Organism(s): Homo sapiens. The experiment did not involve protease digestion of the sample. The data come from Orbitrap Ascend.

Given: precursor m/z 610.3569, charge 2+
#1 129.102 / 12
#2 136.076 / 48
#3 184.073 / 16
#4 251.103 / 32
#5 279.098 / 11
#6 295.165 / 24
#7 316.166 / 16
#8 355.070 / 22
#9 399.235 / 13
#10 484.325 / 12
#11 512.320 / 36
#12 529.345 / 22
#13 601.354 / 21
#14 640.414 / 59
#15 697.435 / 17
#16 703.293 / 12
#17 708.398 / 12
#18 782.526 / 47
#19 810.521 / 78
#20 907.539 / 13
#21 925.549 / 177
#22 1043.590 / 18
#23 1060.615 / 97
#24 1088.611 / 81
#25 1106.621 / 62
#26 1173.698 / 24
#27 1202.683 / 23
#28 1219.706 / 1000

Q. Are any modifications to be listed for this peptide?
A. None to report.

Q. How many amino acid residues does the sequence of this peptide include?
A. Number of residues: 10.

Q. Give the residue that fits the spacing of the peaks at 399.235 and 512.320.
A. For a gap of 113.085, the match is leucine or isoleucine (L/I), with residue mass 113.084.

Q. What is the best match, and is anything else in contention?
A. REILKGLDYL
Confidence: 99%
Alternatives: n/a

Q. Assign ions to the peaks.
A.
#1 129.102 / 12 none
#2 136.076 / 48 Y immonium
#3 184.073 / 16 none
#4 251.103 / 32 none
#5 279.098 / 11 none
#6 295.165 / 24 y2
#7 316.166 / 16 none
#8 355.070 / 22 none
#9 399.235 / 13 b3
#10 484.325 / 12 a4
#11 512.320 / 36 b4
#12 529.345 / 22 none
#13 601.354 / 21 precursor-H2O^2
#14 640.414 / 59 b5
#15 697.435 / 17 b6
#16 703.293 / 12 none
#17 708.398 / 12 y6
#18 782.526 / 47 a7
#19 810.521 / 78 b7
#20 907.539 / 13 b8-H2O
#21 925.549 / 177 b8
#22 1043.590 / 18 none
#23 1060.615 / 97 a9
#24 1088.611 / 81 b9
#25 1106.621 / 62 none
#26 1173.698 / 24 none
#27 1202.683 / 23 none
#28 1219.706 / 1000 precursor

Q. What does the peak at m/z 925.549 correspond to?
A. m/z 925.549 = b8; the first 8 residues (REILKGLD), charge 1+.

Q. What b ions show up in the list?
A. b3, b4, b5, b6, b7, b8 and b9.

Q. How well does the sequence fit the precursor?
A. Error in ppm: +1.7 (calculated m/z 610.3559).